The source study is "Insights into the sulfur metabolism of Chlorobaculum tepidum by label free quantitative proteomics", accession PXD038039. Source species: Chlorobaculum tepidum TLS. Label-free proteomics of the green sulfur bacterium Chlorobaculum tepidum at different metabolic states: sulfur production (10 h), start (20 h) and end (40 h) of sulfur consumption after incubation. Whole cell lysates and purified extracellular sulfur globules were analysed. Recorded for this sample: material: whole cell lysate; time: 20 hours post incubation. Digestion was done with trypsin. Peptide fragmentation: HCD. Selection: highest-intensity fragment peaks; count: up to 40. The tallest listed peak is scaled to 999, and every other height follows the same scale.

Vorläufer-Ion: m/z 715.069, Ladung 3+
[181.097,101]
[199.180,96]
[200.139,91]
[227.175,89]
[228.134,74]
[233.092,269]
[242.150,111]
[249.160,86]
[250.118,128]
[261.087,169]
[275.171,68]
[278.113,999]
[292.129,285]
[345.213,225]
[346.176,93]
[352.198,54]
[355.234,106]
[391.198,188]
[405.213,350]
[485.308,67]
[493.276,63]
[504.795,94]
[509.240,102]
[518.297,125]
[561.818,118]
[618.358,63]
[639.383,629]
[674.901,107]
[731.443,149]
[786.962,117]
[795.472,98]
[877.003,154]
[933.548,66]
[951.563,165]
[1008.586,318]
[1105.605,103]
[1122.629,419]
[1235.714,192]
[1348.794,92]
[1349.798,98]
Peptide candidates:
* YNIYQLLINGPSKPGPIGAK - secure, 99%
Calculated monoisotopic mass: 2142.1837 Da
Intensity explained: 87%
Species: Chlorobaculum tepidum
Measured neutral mass: 2142.185 Da
Labelled peaks: 278.113: b2, 639.383: y7, 1122.629: y12, 405.213: internal IYQ, 1008.586: y11, 292.129: internal YQ, 1235.714: y13, 391.198: b3, 261.087: b2-NH3, 951.563: y10, 877.003: y17(2+), 731.443: y15(2+), 250.118: a2, 518.297: internal IYQL, 561.818: y12(2+), 786.962: y16-NH3(2+), 242.150: internal QL, 674.901: y14(2+), 355.234: internal QLL, 1105.605: y12-NH3, 1349.798: y14 13C, 795.472: y16(2+), 199.180: internal LL-CO, 504.795: y11(2+), 1348.794: y14, 200.139: y2-H2O, 227.175: internal LL, 228.134: internal NI, 275.171: y3, 485.308: y5, 933.548: y18(2+), 618.358: y13(2+), 493.276: internal PGPIGA